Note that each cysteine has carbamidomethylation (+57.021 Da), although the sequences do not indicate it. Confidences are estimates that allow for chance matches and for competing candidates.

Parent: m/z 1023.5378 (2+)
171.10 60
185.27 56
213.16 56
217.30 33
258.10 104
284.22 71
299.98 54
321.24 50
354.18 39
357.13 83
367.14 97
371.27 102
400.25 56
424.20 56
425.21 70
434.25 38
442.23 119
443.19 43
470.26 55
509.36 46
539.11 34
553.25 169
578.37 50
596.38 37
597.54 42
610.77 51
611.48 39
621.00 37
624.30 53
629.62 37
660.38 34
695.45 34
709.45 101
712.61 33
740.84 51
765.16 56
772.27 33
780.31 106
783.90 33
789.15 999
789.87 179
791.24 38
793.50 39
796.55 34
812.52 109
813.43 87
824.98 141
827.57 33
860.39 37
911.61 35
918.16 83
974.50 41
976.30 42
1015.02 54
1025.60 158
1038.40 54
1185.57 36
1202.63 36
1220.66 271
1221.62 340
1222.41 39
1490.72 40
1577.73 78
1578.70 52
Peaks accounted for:
y10: 1220.66
y9-H2O^2: 553.25
a4: 371.27
b8-H2O: 709.45
b3: 284.22
b2: 213.16
a2: 185.27
y10^2: 610.77
y3: 321.24
y5: 597.54
y4: 434.25
b7-H2O: 596.38
y10-H2O: 1202.63
y11^2: 660.38
First choice: VLADGTGLVPNHQFYLSSK (90%)
PTMs: none
Formula: C93H144N24O28
Monoisotopic mass: 2045.0582 Da
Explained intensity: 21%
Bond coverage: 7 of 18
Protein: Putative aliphatic sulfonates-binding protein (TK0001_2295, A0A2N9ANF3)
Organism: Methylorubrum extorquens
Precursor neutral mass: 2045.061 Da
Order not fixed by the main ion series: V1-L2, D4-L8, P10-F14, S17-K19

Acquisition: The sample was sourced from Methylorubrum extorquens PA1. Conditions of this sample: strain: PA1; material: bacterial cells; setting: in planta (Arabidopsis thaliana phyllosphere). Digestion was done with trypsin. Mass spectrometer Orbitrap Fusion, fragmentation HCD. Low-resolution MS/MS; allow 0.5 m/z on fragment masses.